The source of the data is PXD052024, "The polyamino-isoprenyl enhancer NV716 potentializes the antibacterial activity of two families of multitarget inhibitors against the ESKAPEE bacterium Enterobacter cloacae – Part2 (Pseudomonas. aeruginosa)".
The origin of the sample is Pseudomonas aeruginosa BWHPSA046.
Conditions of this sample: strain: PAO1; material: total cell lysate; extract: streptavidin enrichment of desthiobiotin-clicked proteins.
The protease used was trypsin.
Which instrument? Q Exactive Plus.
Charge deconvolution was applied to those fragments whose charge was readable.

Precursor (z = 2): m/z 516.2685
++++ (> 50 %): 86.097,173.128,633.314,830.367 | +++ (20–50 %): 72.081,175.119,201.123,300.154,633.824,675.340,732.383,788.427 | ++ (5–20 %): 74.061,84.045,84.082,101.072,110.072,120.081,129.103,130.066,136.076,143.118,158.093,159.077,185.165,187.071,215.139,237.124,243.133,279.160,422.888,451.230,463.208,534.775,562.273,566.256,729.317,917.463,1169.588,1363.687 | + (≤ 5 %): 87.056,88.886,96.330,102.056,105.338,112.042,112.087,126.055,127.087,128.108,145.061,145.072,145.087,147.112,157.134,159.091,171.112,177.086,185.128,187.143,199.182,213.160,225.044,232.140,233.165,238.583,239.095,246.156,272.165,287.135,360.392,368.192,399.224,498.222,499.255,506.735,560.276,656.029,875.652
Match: DALVAVC(+57.02)GAR
Confidence: secure
PTMs: carbamidomethylation on C7
Formula: C42H74N14O14S
Theoretical neutral mass: 1030.5230 Da
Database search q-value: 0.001
Observed mass: 1030.522 Da
Annotated peaks:
imm. V 72.081
imm. L/I 86.097
imm. R-NH3 112.087
y1-NH3 158.093
a2 159.077
y1 175.119
b2 187.071
y2 246.156
b3 300.154
b4 399.224
y4 463.208
y5 562.273
y6 633.314
y7 732.383